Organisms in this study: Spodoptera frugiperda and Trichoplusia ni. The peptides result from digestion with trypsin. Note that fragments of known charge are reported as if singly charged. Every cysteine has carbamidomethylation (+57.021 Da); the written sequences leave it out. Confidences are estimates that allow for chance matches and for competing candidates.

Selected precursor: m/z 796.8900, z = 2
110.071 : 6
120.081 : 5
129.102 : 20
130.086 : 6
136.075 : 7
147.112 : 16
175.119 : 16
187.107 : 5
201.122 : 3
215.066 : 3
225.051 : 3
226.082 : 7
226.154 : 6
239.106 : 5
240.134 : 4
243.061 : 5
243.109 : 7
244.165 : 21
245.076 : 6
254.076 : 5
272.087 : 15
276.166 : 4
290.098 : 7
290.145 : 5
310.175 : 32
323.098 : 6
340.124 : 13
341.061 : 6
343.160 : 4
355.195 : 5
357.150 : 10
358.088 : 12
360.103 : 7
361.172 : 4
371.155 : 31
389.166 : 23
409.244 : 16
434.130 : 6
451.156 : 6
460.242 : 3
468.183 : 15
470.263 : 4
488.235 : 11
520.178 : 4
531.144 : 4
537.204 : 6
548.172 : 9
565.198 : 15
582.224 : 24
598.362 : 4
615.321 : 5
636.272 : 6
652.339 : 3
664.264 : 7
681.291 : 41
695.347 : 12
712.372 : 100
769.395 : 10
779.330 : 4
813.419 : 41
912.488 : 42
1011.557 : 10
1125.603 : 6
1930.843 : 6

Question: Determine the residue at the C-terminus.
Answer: Arginine [R].

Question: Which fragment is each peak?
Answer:
- y1, 175.12
- y2, 276.17
- y5, 615.32
- y6, 712.37
- y7, 813.42
- y8, 912.49
- y9, 1011.56
- y10, 1125.60
- b2, 226.08
- b3, 340.12
- b4, 468.18
- b5, 582.22
- b6, 681.29
- y6-NH3, 695.35
- b3-NH3, 323.10
- b4-NH3, 451.16
- b5-NH3, 565.20
- b6-NH3, 664.26
- internal VT, 201.12
- internal NQ, 243.11
- internal NNQ, 357.15

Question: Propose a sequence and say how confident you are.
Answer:
1) (pyro)-QNNQNVVTPPNQTR, probability 0.99

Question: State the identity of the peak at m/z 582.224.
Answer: Peak m/z 582.224 -> b5: the first 5 residues (QNNQN), charge 1+.

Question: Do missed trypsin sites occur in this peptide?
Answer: The peptide contains none.

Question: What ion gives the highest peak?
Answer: The ion y6 accounts for m/z 712.372: the last 6 residues (PPNQTR), charge 1+.